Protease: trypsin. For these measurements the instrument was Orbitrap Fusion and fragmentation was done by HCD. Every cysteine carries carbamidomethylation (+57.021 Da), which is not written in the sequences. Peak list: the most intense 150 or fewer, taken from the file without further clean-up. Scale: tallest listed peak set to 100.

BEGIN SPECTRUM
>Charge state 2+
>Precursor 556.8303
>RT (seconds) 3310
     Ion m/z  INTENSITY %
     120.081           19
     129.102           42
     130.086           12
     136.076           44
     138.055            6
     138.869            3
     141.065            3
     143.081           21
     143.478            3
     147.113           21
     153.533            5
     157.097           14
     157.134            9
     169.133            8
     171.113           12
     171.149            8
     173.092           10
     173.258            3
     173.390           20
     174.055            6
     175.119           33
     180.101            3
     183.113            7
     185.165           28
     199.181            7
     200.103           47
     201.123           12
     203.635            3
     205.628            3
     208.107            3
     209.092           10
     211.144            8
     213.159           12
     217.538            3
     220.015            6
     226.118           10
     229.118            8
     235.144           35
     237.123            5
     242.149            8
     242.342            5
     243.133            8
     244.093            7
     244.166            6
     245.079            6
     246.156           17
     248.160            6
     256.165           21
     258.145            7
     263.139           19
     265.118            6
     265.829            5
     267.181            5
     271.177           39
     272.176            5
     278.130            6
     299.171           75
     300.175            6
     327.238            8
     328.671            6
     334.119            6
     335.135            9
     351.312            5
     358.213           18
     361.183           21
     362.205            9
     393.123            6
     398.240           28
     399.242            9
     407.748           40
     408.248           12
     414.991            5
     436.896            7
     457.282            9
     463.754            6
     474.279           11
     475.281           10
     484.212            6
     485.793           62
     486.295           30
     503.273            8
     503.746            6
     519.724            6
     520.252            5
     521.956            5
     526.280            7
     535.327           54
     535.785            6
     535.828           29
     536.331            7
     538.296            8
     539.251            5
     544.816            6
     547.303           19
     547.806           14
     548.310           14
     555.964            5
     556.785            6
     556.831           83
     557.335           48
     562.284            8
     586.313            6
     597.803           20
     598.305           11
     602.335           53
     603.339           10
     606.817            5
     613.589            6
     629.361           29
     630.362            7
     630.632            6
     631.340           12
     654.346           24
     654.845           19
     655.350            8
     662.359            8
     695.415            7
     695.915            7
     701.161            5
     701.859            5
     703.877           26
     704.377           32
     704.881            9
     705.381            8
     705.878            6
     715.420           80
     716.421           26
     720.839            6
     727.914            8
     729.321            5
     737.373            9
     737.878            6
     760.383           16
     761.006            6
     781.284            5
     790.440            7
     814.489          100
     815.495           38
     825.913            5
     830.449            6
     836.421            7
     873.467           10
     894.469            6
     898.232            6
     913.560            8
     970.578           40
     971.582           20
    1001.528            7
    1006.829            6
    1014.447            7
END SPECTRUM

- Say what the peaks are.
  - y1, 175.119
- y4, 474.279
- y5, 602.335
- y6, 715.420
- y6^2, 358.213
- y7, 814.489
- y7^2, 407.748
- y8, 913.560
- y8^2, 457.282
- y9, 970.578
- y9^2, 485.793
- b1, 143.081
- b2, 200.103
- b3, 299.171
- b4, 398.240
- a3, 271.177
- p^2, 556.831
- int(GV-CO), 129.102
- int(GV), 157.097
- int(VI-CO), 185.165
- int(VI), 213.159
- int(IQ), 242.149
- int(GVV), 256.165
- b3 iso1, 300.175
- b4 iso1, 399.242
- y7^2 iso1, 408.248
- y9^2 iso1, 486.295
- p^2 iso1, 557.335
- y5 iso1, 603.339
- y6 iso1, 716.421
- y7 iso1, 815.495
- y9 iso1, 971.582

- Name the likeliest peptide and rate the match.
  (carb)-VGVVIQNGKR (prob. 90%)

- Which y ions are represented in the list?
  y1, y4, y5, y6, y7, y8 and y9.

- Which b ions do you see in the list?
  b1, b2, b3 and b4.